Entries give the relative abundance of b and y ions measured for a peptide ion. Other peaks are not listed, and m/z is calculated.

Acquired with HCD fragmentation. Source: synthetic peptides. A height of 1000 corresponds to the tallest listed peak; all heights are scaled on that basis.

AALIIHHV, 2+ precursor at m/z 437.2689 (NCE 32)
118.086 [30] <y1>
143.081 [280] <b2>
253.148 [20] <y4++>
255.145 [1000] <y2>
256.166 [250] <b3>
309.690 [70] <y5++>
366.232 [90] <y6++>
369.250 [40] <b4>
392.204 [520] <y3>
401.750 [30] <y7++>
505.288 [480] <y4>
618.372 [450] <y5>
731.456 [180] <y6>
802.493 [30] <y7>

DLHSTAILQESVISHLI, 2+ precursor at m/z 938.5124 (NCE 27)
366.177 [700] <b3>
382.245 [230] <y3>
453.209 [340] <b4>
469.277 [380] <y4>
554.257 [180] <b5>
582.361 [280] <y5>
625.294 [480] <b6>
681.429 [100] <y6>
738.378 [470] <b7>
768.461 [170] <y7>
816.423 [630] <b15++>
824.457 [980] <y15++>
851.462 [290] <b8>
872.965 [1000] <b16++>
880.999 [260] <y16++>
897.504 [130] <y8>
979.521 [170] <b9>
1025.563 [220] <y9>
1108.563 [100] <b10>
1138.647 [530] <y10>
1251.731 [230] <y11>
1322.768 [180] <y12>
1407.748 [90] <b13>
1423.816 [160] <y13>
1510.848 [220] <y14>

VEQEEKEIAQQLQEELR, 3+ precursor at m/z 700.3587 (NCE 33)
175.119 [260] <y1>
229.118 [110] <b2>
288.203 [250] <y2>
372.182 [70] <b6++>
394.219 [60] <y6++>
417.246 [170] <y3>
436.703 [60] <b7++>
493.245 [60] <b8++>
528.764 [70] <b9++>
546.288 [370] <y4>
592.793 [40] <b10++>
656.823 [60] <b11++>
674.347 [930] <y5>
713.365 [40] <b12++>
743.357 [220] <b6>
787.431 [930] <y6>
872.400 [1000] <b7>
915.489 [690] <y7>
985.484 [550] <b8>
1043.548 [400] <y8>
1056.521 [340] <b9>
1114.585 [240] <y9>
1184.579 [120] <b10>
1312.638 [50] <b11>

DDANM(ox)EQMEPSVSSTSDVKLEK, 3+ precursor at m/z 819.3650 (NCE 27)
147.113 [31] <y1>
231.061 [77] <b2>
302.098 [46] <b3>
389.239 [46] <y3>
416.141 [46] <b4>
517.334 [46] <y4>
547.290 [46] <y10++>
563.177 [46] <b5>
616.403 [46] <y5>
640.341 [31] <y12++>
688.867 [308] <y13++>
753.388 [77] <y14++>
818.462 [62] <y7>
818.909 [1000] <y15++>
882.938 [77] <y16++>
919.509 [77] <y8>
947.459 [123] <y17++>
1006.542 [77] <y9>
1020.977 [62] <y18++>
1077.998 [62] <y19++>
1080.361 [46] <b9>
1093.573 [277] <y10>
1279.674 [31] <y12>
1376.727 [185] <y13>

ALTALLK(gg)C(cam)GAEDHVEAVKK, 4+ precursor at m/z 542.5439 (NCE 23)
147.113 [20] <y1>
185.128 [140] <b2>
286.176 [50] <b3>
357.213 [20] <b4>
405.745 [10] <y7++>
470.297 [20] <b5>
527.780 [30] <y9++>
528.931 [60] <y13+++>
566.626 [110] <y14+++>
591.809 [70] <y11++>
604.321 [200] <y15+++>
628.000 [190] <y16+++>
661.682 [1000] <y17+++>
671.825 [140] <y12++>
699.377 [30] <y18+++>
792.894 [60] <y13++>
849.436 [40] <y14++>
905.978 [30] <y15++>

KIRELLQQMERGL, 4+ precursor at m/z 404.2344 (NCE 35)
132.102 [80] <y1>
189.123 [60] <y2>
264.169 [30] <b4++>
303.157 [10] <y5++>
320.711 [190] <b5++>
345.224 [260] <y3>
377.253 [390] <b6++>
398.287 [10] <b3>
441.282 [250] <b7++>
474.267 [1000] <y4>
505.311 [50] <b8++>
527.330 [40] <b4>
605.308 [380] <y5>
640.414 [160] <b5>
733.366 [40] <y6>
753.498 [140] <b6>
881.557 [60] <b7>

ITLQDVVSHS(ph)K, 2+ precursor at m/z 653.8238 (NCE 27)
147.113 [290] <y1>
215.139 [1000] <b2>
314.111 [150] <y2>
456.282 [220] <b4>
538.202 [580] <y4>
546.758 [940] <y9++>
571.309 [180] <b5>
597.282 [760] <y10++>
637.271 [540] <y5>
670.377 [140] <b6>
736.339 [260] <y6>
851.366 [820] <y7>
979.424 [150] <y8>
1092.509 [760] <y9>
1193.556 [140] <y10>

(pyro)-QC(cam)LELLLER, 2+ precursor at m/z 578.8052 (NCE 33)
175.119 [530] <y1>
272.070 [760] <b2>
304.162 [340] <y2>
385.154 [770] <b3>
417.246 [870] <y3>
514.197 [650] <b4>
530.330 [970] <y4>
627.281 [160] <b5>
643.414 [1000] <y5>
772.456 [740] <y6>
885.540 [190] <y7>